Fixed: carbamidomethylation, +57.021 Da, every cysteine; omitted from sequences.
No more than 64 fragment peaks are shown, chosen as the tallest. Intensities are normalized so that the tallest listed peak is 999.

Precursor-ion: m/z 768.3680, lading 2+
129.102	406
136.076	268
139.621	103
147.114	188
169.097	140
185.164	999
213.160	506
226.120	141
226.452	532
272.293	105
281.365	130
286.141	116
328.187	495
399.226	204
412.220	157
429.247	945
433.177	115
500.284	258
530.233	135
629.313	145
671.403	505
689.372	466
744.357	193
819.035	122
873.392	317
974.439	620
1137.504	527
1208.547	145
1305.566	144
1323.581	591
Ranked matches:
#1 LVDAYTEDEAPNAK - 0.99
Modifications: none; Observed mass: 1534.721 Da
Matched peaks: 129.102 y1-H2O | 136.076 immonium Y | 147.114 y1 | 169.097 internal AP | 185.164 a2 | 213.160 b2 | 286.141 internal VDA | 328.187 b3 | 399.226 b4 | 412.220 y4-NH3 | 429.247 y4 | 500.284 y5 | 629.313 y6 | 744.357 y7 | 873.392 y8 | 974.439 y9 | 1137.504 y10 | 1208.547 y11 | 1305.566 y12-H2O | 1323.581 y12

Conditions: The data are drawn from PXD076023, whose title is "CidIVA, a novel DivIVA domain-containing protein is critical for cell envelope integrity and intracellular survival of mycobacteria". Protein cleavage by trypsin. The mass spectrometer used was orbitrap, with HCD as the fragmentation method.